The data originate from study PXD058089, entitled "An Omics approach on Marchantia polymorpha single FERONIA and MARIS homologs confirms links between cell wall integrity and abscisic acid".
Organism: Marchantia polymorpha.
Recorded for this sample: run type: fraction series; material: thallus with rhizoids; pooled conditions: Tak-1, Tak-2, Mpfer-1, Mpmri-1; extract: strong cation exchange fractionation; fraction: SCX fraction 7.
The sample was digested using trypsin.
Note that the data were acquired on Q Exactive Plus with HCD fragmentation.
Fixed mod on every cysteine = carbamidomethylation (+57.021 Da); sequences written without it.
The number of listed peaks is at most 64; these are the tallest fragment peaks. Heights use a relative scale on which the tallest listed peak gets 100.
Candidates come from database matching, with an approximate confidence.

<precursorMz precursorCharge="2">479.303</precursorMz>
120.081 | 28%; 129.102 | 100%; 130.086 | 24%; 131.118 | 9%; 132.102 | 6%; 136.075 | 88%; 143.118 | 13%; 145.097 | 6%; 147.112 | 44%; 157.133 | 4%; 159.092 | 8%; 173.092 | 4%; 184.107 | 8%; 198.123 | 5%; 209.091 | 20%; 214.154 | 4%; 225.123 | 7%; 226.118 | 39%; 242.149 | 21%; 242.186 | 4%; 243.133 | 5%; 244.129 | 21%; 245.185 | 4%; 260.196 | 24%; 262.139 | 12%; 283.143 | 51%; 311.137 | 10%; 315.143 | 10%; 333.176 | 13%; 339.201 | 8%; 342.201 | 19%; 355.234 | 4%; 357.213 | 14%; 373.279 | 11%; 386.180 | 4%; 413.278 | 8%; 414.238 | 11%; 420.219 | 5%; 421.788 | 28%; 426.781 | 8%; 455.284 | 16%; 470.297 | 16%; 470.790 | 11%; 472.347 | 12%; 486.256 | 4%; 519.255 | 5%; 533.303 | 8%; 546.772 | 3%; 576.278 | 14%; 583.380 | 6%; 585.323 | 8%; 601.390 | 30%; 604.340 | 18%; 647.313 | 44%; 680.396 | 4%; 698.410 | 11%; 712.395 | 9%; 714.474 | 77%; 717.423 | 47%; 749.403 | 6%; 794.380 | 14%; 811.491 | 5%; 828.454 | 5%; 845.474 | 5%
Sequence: DKLEVLLK
Posterior probability: 99%
PTMs: none | Cleavages seen: 7 of 7 | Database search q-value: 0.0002 | Protein: Adenylosuccinate synthetase, chloroplastic (PURA, A0A176VFQ6) | Position in protein: 253-260 | Organism: Marchantia polymorpha | Measured neutral mass: 956.591 Da | Order taken from the database: none
Identified fragments:
120.081 | 28% [?]; 129.102 | 100% [y1-H2O]; 130.086 | 24% [y1-NH3]; 131.118 | 9% [?]; 132.102 | 6% [?]; 136.075 | 88% [?]; 143.118 | 13% [?]; 145.097 | 6% [?]; 147.112 | 44% [y1]; 157.133 | 4% [?]; 159.092 | 8% [?]; 173.092 | 4% [?]; 184.107 | 8% [?]; 198.123 | 5% [?]; 209.091 | 20% [?]; 214.154 | 4% [?]; 225.123 | 7% [?]; 226.118 | 39% [b2-H2O]; 242.149 | 21% [?]; 242.186 | 4% [y2-H2O]; 243.133 | 5% [?]; 244.129 | 21% [b2]; 245.185 | 4% [?]; 260.196 | 24% [y2]; 262.139 | 12% [?]; 283.143 | 51% [?]; 311.137 | 10% [?]; 315.143 | 10% [?]; 333.176 | 13% [?]; 339.201 | 8% [b3-H2O]; 342.201 | 19% [internal LEV]; 355.234 | 4% [?]; 357.213 | 14% [b3]; 373.279 | 11% [y3]; 386.180 | 4% [?]; 413.278 | 8% [y7-NH3 2+]; 414.238 | 11% [?]; 420.219 | 5% [?]; 421.788 | 28% [y7 2+]; 426.781 | 8% [?]; 455.284 | 16% [internal LEVL]; 470.297 | 16% [precursor-H2O 2+]; 470.790 | 11% [precursor-NH3 2+]; 472.347 | 12% [y4]; 486.256 | 4% [b4]; 519.255 | 5% [?]; 533.303 | 8% [?]; 546.772 | 3% [?]; 576.278 | 14% [?]; 583.380 | 6% [y5-H2O]; 585.323 | 8% [b5]; 601.390 | 30% [y5]; 604.340 | 18% [?]; 647.313 | 44% [?]; 680.396 | 4% [b6-H2O]; 698.410 | 11% [b6]; 712.395 | 9% [?]; 714.474 | 77% [y6]; 717.423 | 47% [?]; 749.403 | 6% [?]; 794.380 | 14% [?]; 811.491 | 5% [b7]; 828.454 | 5% [?]; 845.474 | 5% [?]
Further peaks fit a co-eluting peptide: YFAGWADK (2+), giving y2 at 262.139, b2 at 311.137, y3 at 333.176, y4 at 519.255, y5 at 576.278, y6 at 647.313, y7 at 794.380